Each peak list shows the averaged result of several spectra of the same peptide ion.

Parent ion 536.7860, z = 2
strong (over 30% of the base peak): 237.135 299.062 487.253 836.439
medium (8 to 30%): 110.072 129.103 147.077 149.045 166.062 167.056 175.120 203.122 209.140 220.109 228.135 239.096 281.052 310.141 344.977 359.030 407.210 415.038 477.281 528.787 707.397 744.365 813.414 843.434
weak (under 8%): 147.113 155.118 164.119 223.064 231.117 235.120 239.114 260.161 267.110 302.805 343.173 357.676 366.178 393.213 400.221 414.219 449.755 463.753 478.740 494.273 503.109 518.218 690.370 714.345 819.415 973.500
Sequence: VHEGRPHIQ
ID confidence: almost certain
Other contenders: none
Chemical formula: C46H73N17O13
Cleavages seen: 6 of 8
Protein's organism: Escherichia coli
Stretches of unproven order: G4-R5, P6-H7
Ions assigned:
147.08,y1
260.16,y2
494.27,y4
707.40,y6
836.44,y7
973.50,y8
487.25,y8²⁺
237.14,b2
366.18,b3
813.41,b7
407.21,b7²⁺
463.75,b8²⁺
690.37,y6-NH3
819.42,y7-NH3
478.74,y8-NH3²⁺
209.14,a2
343.17,int. EGR
110.07,Imm-H

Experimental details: The sample analysed here came from Escherichia coli. The fragmentation method was HCD.